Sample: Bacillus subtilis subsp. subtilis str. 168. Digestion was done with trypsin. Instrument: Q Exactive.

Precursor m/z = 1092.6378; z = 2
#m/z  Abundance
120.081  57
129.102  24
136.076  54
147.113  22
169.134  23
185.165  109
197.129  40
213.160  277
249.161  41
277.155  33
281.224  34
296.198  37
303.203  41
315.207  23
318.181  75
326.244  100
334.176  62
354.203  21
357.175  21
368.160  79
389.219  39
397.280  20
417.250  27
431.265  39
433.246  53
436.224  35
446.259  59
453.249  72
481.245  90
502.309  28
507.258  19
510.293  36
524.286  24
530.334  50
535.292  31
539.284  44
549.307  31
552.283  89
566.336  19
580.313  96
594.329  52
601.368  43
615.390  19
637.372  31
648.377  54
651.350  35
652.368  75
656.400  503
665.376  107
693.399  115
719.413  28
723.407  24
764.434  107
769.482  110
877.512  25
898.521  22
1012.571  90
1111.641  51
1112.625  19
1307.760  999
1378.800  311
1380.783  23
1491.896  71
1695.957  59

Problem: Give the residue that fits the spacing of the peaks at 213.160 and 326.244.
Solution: gap=113.084; residue=leucine or isoleucine (L/I); residue mass=113.084

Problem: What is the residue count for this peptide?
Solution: 20 residues long.

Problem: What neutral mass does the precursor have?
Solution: The expression (m/z − 1.00728) × 2 evaluates to 2183.261 Da.

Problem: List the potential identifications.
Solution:
- LVIYGFLAPVVNELPIE(me)GVK (0.90)

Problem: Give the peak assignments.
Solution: y1 at 147.113; y3 at 303.203; y4 at 446.259; y6 at 656.400; y7 at 769.482; y8 at 898.521; y9 at 1012.571; y10 at 1111.641; y12 at 1307.760; y13 at 1378.800; b2 at 213.160; b3 at 326.244; b6 at 693.399; b8 at 877.512; y1-H2O at 129.102; a2 at 185.165; PV-CO internal at 169.134; PV internal at 197.129; IY-CO internal at 249.161; IY internal at 277.155; PVV internal at 296.198; GFL internal at 318.181; IYG internal at 334.176; PIE(me) internal at 354.203; NEL internal at 357.175; YGF internal at 368.160; GFLA internal at 389.219; VIYG internal at 433.246; IYGF internal at 481.245; PIE(me)GV internal at 510.293; PVVNE internal at 539.284; PVVNEL internal at 652.368; immonium F at 120.081; immonium Y at 136.076

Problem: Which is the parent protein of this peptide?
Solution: Iron-sulfur cluster assembly protein SufD (sufD, O32165), residues 406 to 425.

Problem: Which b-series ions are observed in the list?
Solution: b2, b3, b6 and b8.

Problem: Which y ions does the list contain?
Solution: y1, y3, y4, y6, y7, y8, y9, y10, y12 and y13.

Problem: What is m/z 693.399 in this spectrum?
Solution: m/z 693.399 is identified as b6, representing the first 6 residues (LVIYGF), charge 1+.